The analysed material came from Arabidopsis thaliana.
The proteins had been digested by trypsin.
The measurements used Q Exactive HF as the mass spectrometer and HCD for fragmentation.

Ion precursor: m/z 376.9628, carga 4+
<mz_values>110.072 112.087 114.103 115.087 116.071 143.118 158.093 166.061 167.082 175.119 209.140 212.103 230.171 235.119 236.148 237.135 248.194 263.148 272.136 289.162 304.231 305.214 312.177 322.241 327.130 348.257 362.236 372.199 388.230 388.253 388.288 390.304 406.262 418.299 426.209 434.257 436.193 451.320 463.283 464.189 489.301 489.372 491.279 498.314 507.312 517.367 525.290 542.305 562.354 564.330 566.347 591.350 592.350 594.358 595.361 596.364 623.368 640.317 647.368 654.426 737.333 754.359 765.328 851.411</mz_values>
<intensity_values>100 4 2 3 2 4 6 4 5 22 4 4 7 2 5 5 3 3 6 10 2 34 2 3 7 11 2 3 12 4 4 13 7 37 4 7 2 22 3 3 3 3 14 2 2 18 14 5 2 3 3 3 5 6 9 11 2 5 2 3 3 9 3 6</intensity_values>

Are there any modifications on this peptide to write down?
Yes, specifically a TMTpro tag on the N-terminus.

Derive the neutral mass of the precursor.
The m/z less the proton mass (1.00728), all multiplied by 4, is 1503.822 Da.

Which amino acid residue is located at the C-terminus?
R, arginine.

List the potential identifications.
(tmtpro)-IVHPNDHVNR
Conf.: 99%

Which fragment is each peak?
110.07 -> Imm-H, 112.09 -> Imm-R-NH3, 158.09 -> y1-NH3, 175.12 -> y1, 209.14 -> int. VH-CO, 212.10 -> int. PN, 235.12 -> int. HP, 237.14 -> int. VH, 263.15 -> y4^2+, 272.14 -> y2-NH3, 289.16 -> y2, 305.21 -> intact tag, 327.13 -> int. PND, 388.23 -> y3, 390.30 -> a1, 418.30 -> b1, 426.21 -> y7^2+, 464.19 -> int. HPND, 489.37 -> a2, 517.37 -> b2, 525.29 -> y4, 640.32 -> y5, 654.43 -> b3, 737.33 -> y6-NH3, 754.36 -> y6, 851.41 -> y7

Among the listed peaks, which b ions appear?
b1, b2 and b3.

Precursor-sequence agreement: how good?
A theoretical m/z of 376.9631 puts the error at -0.7 ppm.

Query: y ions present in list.
y1, y2, y3, y4, y5, y6 and y7.

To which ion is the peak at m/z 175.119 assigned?
The ion y1 gives the peak at m/z 175.119; it corresponds to the last residue (R), charge 1+.